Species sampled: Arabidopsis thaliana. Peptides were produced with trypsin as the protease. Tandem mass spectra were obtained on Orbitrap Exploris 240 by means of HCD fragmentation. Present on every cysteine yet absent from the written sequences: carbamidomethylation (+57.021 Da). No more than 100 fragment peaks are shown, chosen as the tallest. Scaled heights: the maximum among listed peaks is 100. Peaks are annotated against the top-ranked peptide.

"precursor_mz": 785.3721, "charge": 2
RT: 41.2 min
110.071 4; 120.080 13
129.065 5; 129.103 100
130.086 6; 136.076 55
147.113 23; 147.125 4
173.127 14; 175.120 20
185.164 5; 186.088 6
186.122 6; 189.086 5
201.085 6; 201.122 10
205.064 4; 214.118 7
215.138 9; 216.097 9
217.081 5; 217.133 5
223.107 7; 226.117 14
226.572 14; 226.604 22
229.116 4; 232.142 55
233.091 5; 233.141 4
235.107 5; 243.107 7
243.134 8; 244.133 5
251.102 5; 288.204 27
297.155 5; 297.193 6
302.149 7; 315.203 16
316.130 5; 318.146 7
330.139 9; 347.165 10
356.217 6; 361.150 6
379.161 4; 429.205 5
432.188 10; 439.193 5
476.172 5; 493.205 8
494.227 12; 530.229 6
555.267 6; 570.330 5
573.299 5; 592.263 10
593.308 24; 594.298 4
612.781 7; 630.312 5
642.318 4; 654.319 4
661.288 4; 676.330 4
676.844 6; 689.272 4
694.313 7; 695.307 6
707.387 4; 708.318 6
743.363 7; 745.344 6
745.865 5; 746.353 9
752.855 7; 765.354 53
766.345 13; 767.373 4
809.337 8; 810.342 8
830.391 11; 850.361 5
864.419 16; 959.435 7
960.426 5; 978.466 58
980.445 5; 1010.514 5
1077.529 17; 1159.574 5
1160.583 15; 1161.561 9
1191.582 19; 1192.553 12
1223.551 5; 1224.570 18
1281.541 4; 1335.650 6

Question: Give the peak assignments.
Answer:
m/z 120.080: immonium F
m/z 136.076: immonium Y
m/z 175.120: y1
m/z 223.107: a2
m/z 232.142: y2
m/z 233.091: b2-H2O
m/z 251.102: b2
m/z 330.139: y3-NH3
m/z 347.165: y3
m/z 361.150: b3-H2O
m/z 379.161: b3
m/z 476.172: b4-NH3
m/z 493.205: b4
m/z 494.227: y4
m/z 592.263: b5
m/z 593.308: y5
m/z 708.318: y6
m/z 765.354: y7
m/z 864.419: y8
m/z 959.435: b9-H2O
m/z 978.466: y9
m/z 1077.529: y10
m/z 1191.582: y11
m/z 1223.551: b11

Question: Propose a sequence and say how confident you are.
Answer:
1. YSQNVNVGDVFN(+0.98)GR (99%)

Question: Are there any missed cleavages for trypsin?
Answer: None.

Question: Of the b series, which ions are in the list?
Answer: b2, b3, b4, b5 and b11.

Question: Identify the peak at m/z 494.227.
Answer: That's y4 at m/z 494.227, in other words the last 4 residues (FNGR), charge 1+.

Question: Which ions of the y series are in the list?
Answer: y1, y2, y3, y4, y5, y6, y7, y8, y9, y10 and y11.